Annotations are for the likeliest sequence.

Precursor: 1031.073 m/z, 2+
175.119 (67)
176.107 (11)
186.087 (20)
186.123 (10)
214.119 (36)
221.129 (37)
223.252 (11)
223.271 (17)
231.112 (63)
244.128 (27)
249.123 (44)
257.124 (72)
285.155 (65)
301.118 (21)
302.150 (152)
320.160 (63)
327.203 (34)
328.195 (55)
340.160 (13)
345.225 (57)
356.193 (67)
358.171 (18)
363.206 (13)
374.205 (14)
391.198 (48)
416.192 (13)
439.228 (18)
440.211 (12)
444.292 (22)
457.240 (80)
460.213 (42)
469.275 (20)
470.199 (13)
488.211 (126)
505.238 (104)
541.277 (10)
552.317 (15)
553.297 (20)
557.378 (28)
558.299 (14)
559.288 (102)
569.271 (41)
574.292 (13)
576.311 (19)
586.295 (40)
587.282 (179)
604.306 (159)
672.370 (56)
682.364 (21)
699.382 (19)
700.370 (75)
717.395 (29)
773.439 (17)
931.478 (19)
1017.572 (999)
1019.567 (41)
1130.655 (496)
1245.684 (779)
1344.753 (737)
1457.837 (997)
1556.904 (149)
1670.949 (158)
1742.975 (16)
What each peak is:
y1+: 175.12
int. AN: 186.09
int. NV-CO: 186.12
int. NV: 214.12
a2+: 221.13
b2-H2O+: 231.11
int. TAA: 244.13
b2+: 249.12
int. AAN: 257.12
int. ANV: 285.16
b3-H2O+: 302.15
b3+: 320.16
int. NVL: 327.20
y2-NH3+: 328.20
y2+: 345.23
int. AANV: 356.19
int. TAAN: 358.17
b4+: 391.20
y3+: 444.29
b5-NH3+: 488.21
b5+: 505.24
y4+: 557.38
a6+: 576.31
b6-H2O+: 586.30
b6-NH3+: 587.28
b6+: 604.31
b7-H2O+: 699.38
b7-NH3+: 700.37
b7+: 717.40
b9+: 931.48
y8+: 1017.57
y9+: 1130.66
y10+: 1245.68
y11+: 1344.75
y12+: 1457.84
y13+: 1556.90
y14+: 1670.95
ID: FTAANVLVDLPFSEIVK(ac)R
Reliability: very likely, 90%
Modified residues: acetylation on K17
Molecular formula: C96H153N23O27
Theoretical neutral mass: 2060.1306 Da
Explained intensity: 90%
Taxon: Nitrososphaera viennensis
Measured neutral mass: 2060.131 Da

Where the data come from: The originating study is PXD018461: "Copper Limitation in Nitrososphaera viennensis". The sample originates from Nitrososphaera viennensis EN76. Sample conditions: strain: EN76; material: cells; treatment: copper limitation (TETA chelator); time: 13 days; extract: TRIzol protein extract. The proteins underwent trypsin digestion. The instrument was Q Exactive Plus. The software merged each recognised isotope cluster into one peak at charge 1.